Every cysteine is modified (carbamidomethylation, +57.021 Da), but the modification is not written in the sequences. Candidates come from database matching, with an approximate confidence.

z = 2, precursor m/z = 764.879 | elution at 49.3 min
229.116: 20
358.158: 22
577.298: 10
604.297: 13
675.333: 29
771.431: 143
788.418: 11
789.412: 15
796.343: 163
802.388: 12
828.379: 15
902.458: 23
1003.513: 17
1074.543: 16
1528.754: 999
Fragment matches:
604.297	y5
675.333	y6
788.418	y7
902.458	y8
1003.513	y9
1074.543	y10
229.116	b2
358.158	b3
577.298	y11-H2O^2
1528.754	prec
Matches:
#1 EVEPATNLADDINK (high)
Molecular formula: C64H105N17O26
Calculated monoisotopic mass: 1527.7417 Da
Backbone bonds with an ion: 8 of 13
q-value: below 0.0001
Neutral mass: 1527.743 Da
Order not fixed by the main ion series: E1-V2, D10-K14

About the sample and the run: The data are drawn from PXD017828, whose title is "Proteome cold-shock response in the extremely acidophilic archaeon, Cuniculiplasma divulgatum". Biological source: Cuniculiplasma divulgatum. Sample conditions: strain: S5 (JCM 30642T); material: cells; medium: modified DSMZ medium 88. enzyme=trypsin.